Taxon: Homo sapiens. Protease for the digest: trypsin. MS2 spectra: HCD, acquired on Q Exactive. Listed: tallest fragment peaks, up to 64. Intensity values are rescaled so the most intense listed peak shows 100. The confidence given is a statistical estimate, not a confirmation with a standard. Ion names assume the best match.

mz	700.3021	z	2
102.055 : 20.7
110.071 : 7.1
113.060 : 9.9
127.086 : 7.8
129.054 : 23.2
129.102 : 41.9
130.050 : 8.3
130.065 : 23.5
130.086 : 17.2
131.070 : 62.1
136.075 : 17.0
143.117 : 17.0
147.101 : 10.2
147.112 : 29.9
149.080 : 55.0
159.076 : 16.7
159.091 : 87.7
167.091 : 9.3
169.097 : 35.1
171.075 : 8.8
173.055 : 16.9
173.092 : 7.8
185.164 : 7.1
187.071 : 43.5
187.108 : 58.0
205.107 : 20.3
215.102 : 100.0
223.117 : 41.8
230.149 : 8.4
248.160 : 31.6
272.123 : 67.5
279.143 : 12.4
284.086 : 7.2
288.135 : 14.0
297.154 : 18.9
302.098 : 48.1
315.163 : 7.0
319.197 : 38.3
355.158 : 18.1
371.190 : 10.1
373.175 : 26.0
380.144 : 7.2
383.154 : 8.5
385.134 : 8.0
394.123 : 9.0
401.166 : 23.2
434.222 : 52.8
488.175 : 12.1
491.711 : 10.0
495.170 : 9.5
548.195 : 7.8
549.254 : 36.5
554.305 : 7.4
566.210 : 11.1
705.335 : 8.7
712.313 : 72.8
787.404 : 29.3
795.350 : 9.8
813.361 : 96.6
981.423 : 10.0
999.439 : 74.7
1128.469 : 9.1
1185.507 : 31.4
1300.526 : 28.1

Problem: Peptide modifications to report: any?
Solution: None.

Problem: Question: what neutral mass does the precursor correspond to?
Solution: The calculation (m/z − 1.00728) × 2 returns 1398.590 Da.

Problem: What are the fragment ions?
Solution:
ion	m/z
b2	215.102
y7	813.361
Imm-W	159.091
y8	999.439
y6	712.313
b3	272.123
a2	187.108
y4	434.222
internal-DGE	302.098
internal-GE	187.071
y1-H2O	129.102
y3	319.197
y5	549.254
y2	248.160
y10	1185.507
y1	147.112
y11	1300.526
b4	401.166
Imm-E	102.055
y1-NH3	130.086
Imm-Y	136.075
internal-DG	173.055
internal-GE-CO	159.076
internal-WT	288.135
internal-DGEW	488.175
y8-NH3²⁺	491.711
y8-H2O	981.423
y7-H2O	795.350
internal-TYDD	495.170
internal-YDD	394.123
b4-H2O	383.154
y2-H2O	230.149
internal-AT	173.092
internal-DGE-H2O	284.086
internal-TYD	380.144

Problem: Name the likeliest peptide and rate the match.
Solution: VDGEWTYDDATK
Estimated probability: 99%
Competing matches: n/a

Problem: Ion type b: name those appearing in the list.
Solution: b2, b3 and b4.